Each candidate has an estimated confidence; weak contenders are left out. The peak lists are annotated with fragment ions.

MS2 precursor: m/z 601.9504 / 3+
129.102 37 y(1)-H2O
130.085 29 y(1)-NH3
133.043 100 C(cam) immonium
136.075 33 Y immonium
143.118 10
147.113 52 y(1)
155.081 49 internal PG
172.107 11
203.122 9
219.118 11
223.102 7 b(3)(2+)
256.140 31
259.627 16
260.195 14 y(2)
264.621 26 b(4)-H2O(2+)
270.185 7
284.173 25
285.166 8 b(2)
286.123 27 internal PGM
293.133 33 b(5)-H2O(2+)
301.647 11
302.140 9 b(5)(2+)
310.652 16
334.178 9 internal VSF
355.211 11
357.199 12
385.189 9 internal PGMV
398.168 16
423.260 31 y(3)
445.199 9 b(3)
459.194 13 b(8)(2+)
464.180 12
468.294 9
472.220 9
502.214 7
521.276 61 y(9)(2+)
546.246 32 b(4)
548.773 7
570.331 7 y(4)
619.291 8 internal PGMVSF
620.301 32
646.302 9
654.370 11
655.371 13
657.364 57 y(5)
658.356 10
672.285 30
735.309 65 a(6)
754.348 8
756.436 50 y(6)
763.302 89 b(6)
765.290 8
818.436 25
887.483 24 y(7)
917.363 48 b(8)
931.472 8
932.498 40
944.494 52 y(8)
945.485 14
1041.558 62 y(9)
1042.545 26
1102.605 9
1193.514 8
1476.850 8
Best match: RQC[+57.0215]TGC[+57.0215]PGMVSFYIK
Confidence: 0.99
Next best: none
Mods: carbamidomethylation on C3 and carbamidomethylation on C6
Elemental formula: C77H122N22O22S3
Calculated monoisotopic mass: 1802.8266 Da
Mass error: +1.5 ppm
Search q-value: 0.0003
From protein: Cystathionine gamma-lyase (Cth, P18757)
Order not fixed by the main ion series: R1-Q2

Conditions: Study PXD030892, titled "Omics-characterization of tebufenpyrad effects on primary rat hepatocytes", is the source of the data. This sample is of Rattus norvegicus origin. The sample: treatment: vehicle (DMSO); dose: 0 µM (1% DMSO); time: 24 h. Proteolysis was carried out with trypsin. Instrument used: Q Exactive.